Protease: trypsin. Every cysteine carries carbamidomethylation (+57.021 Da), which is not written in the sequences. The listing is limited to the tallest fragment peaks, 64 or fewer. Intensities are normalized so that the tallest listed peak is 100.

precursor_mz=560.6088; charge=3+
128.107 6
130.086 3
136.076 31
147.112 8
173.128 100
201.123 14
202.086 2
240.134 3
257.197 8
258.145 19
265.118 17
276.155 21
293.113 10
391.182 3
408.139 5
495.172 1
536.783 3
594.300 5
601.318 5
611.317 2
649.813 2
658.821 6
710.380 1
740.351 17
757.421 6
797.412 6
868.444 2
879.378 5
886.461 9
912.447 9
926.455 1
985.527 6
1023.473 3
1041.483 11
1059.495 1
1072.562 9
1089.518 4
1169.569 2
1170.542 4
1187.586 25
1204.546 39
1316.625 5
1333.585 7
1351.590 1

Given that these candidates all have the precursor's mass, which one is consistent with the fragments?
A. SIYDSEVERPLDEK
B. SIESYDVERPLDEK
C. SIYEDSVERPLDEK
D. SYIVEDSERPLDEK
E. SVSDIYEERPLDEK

C

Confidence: confident
Annotation: 130.086 -> y1-NH3, 136.076 -> Imm-Y, 147.112 -> y1, 173.128 -> a2, 201.123 -> b2, 258.145 -> y2-H2O, 265.118 -> int(YE-CO), 276.155 -> y2, 293.113 -> int(YE), 391.182 -> y3, 408.139 -> int(YED), 495.172 -> int(YEDS), 536.783 -> y9^2, 594.300 -> y10^2, 601.318 -> y5, 649.813 -> y11-H2O^2, 658.821 -> y11^2, 740.351 -> y12^2, 757.421 -> y6, 868.444 -> y7-H2O, 886.461 -> y7, 985.527 -> y8, 1072.562 -> y9, 1169.569 -> y10-H2O, 1187.586 -> y10, 1316.625 -> y11